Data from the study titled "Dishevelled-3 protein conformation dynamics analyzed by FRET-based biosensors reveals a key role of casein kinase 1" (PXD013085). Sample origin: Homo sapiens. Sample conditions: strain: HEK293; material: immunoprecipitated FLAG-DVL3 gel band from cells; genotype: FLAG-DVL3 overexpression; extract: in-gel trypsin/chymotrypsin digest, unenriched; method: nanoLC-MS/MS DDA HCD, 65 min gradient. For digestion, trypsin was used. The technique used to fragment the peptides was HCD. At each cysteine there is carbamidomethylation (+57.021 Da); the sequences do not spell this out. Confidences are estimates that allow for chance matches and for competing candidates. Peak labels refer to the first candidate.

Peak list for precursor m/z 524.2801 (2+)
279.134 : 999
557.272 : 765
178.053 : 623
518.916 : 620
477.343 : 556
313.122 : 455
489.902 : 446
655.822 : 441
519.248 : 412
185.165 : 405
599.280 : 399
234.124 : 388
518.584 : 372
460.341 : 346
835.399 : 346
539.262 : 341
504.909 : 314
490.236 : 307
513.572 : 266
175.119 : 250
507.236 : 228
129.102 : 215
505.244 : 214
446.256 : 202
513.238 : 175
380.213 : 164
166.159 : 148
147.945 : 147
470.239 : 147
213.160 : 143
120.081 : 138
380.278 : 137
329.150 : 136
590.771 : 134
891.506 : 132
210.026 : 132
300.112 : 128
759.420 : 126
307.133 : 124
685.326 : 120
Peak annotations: 279.134 [y2 +PY], 513.238 [y4 +FS], 835.399 [y8], 213.160 [b2 +VI], 185.165 [a2], 120.081 [immonium F]
Top hit: VIPPGAFSPY (prob. 50%)
Observed mass: 1046.546 Da